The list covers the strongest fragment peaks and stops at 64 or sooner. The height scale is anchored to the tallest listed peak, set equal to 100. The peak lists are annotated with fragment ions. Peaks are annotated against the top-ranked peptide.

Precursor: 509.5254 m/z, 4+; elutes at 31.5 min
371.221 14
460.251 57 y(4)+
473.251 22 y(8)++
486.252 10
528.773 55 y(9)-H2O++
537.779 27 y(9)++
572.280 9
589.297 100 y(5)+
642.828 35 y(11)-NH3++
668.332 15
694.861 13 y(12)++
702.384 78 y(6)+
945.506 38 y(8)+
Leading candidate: LKELYSQVEDKIEGIDR (90%)
Modified residues: none
Calculated monoisotopic mass: 2034.0633 Da
Error: +4.5 ppm
Explained intensity: 90%
Backbone bonds with an ion: 6 of 16
Source protein: Magnesium-chelatase subunit ChlH, chloroplastic (CHLH, Q9FNB0)
Measured neutral mass: 2034.072 Da
Order not fixed by the main ion series: L1-Y5, S6-V8, D10-K11, G14-R17

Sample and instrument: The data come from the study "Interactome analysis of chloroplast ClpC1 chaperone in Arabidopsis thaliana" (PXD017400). Biological source: Arabidopsis thaliana. Sample conditions: material: rosette leaf, StrepTactin affinity eluate. The protease here was trypsin. Spectra were acquired on Q Exactive.